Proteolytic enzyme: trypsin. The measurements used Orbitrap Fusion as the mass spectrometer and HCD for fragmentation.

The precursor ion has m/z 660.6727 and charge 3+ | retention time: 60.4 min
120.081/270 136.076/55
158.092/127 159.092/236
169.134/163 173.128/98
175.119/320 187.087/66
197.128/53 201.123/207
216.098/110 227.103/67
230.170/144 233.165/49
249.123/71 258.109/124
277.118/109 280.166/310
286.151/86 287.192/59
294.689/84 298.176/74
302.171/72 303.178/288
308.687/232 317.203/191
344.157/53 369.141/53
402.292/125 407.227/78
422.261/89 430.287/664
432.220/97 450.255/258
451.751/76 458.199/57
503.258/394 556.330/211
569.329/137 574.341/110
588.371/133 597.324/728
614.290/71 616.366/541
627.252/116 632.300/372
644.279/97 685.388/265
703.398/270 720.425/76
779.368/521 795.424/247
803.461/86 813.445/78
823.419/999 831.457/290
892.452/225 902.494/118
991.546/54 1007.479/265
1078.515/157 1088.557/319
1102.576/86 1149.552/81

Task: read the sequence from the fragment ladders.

Neutral mass 1978.996 Da (precursor m/z 660.6727, 3+).

y-ion ladder, read starting at the C-terminus, from H2O plus a proton (19.018):
y1 175.119: +156.101 = R
y? 303.178: +128.059 = a gap that could be Q, or A + G
y? 432.220: +129.042 = E
y? 503.258: +71.038 = A
y? 632.300: +129.042 = E
y? 779.368: +147.068 = F
y? 892.452: +113.084 = L/I
y? 1007.479: +115.027 = D
y? 1078.515: +71.036 = A
y? 1149.552: +71.037 = A
Difference between MH+ and the last y ion: 830.45 = residues left unassigned

The b ions, taken from the N-terminus, build up from a proton (1.007):
b1 317.203: +316.196 = S with the terminal +229.16
b2 430.287: +113.084 = L/I
b3 616.366: +186.079 = W
b4 703.398: +87.032 = S
b5 831.457: +128.059 = Q
b6 902.494: +71.037 = A
b? 1088.557: +186.063 = a gap that could be W, or A + D, or E + G

Combined: [TMT6plex]-SLWSQAADLFEAE[128.059 Da]R. These steps give only the mass of each gap. Any L could be I.

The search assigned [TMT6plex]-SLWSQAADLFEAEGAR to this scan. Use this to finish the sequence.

The gap of 128.059 is GA, calculated 128.059.
Its calculated mass is 1978.995 Da, and the precursor gives 1978.996.

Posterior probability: 99%
Peaks accounted for:
- 120.08: imm F
- 158.09: y1-17
- 159.09: imm W
- 175.12: y1
- 216.10: internal SQ
- 230.17: tag ion
- 249.12: internal FE-28
- 258.11: internal AAD
- 277.12: internal FE
- 286.15: y3-17
- 303.18: y3
- 317.20: b1
- 402.29: a2
- 430.29: b2
- 432.22: y4
- 503.26: y5
- 588.37: a3
- 614.29: y6-18
- 616.37: b3
- 632.30: y6
- 685.39: b4-18
- 703.40: b4
- 779.37: y7
- 803.46: a5
- 813.45: b5-18
- 831.46: b5
- 892.45: y8
- 902.49: b6
- 1007.48: y9
- 1078.52: y10
- 1088.56: b8
- 1149.55: y11